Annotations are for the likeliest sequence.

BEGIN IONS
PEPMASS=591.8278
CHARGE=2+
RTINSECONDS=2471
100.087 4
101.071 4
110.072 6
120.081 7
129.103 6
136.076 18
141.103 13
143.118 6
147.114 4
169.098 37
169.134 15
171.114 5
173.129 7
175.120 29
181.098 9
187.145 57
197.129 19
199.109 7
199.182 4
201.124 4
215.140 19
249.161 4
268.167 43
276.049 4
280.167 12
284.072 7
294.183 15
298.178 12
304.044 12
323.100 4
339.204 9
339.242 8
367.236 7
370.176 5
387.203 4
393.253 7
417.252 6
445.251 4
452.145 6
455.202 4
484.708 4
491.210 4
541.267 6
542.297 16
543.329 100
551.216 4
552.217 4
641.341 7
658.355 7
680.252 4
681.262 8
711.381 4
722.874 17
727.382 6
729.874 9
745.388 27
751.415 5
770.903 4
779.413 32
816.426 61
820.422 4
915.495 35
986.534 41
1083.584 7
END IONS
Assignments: 543.329 (y5+); 816.426 (y8+); 187.145 (int(IT-CO)); 268.167 (b3+); 986.534 (y10+); 169.098 (int(PA)); 915.495 (y9+); 175.120 (y1+); 745.388 (y7+); 197.129 (b2+); 215.140 (int(IT)); 542.297 (y11++); 169.134 (a2+); 141.103 (int(PA-CO)); 339.204 (int(PAVA)); 339.242 (a4+); 658.355 (y6+); 1083.584 (y11+); 367.236 (b4+); 727.382 (y7-H2O+); 143.118 (int(AV-CO)); 541.267 (int(PAVASD)); 171.114 (int(AV))
Top candidate: VPAVASDPITGR
Estimated probability: 99%
Also possible: none
Modifications: none; Formula: C51H87N15O17; Share of listed intensity explained: 66%; Bond coverage: 8 of 11; From protein: Inter-alpha-trypsin inhibitor heavy chain H4 isoform X1 (ITIH4, A0A6J2C4Q0); Precursor neutral mass: 1181.641 Da

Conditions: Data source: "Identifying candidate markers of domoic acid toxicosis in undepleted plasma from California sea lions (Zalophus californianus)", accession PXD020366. Source organism: Zalophus californianus. Experimental condition: material: plasma, undepleted. Proteins were digested with trypsin. The instrument used was Orbitrap Fusion Lumos.